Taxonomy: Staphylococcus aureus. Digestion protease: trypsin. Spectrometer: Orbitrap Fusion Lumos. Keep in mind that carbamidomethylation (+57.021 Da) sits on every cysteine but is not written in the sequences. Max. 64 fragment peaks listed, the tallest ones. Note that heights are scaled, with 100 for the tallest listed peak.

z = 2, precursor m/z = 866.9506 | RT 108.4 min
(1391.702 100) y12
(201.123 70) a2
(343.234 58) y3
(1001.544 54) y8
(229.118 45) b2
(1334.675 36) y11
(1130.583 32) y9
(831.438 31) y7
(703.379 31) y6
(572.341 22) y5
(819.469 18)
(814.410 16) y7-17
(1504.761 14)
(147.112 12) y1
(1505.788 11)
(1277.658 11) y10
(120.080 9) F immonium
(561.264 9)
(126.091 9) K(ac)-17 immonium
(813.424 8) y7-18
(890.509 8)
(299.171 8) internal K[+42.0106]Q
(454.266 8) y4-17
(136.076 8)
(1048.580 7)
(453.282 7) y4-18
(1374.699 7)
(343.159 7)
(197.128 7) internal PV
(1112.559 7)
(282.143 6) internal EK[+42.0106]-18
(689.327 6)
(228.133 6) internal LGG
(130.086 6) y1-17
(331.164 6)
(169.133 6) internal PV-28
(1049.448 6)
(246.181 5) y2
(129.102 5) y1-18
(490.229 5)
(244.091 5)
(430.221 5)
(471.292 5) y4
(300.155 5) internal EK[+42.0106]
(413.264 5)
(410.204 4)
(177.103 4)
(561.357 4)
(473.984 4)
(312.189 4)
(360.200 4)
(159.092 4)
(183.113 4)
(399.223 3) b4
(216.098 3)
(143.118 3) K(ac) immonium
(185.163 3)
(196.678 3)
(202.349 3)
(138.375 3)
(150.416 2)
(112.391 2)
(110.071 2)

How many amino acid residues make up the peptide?
15 residues long.

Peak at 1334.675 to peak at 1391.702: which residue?
The spacing comes out at 57.027. That corresponds to glycine (G), residue mass 57.021.

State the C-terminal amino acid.
Lysine [K].

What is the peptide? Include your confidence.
{"DILGGFEK[+42.0106]QMTQPVK": 0.90}

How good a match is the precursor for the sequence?
m/z calculated: 866.9506. Resulting error: +0.1 ppm.

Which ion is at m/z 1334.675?
m/z 1334.675 is assigned as y11, that is, the last 11 residues (GFEKQMTQPVK), charge 1+.

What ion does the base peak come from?
m/z 1391.702 = y12; the last 12 residues (GGFEKQMTQPVK), charge 1+.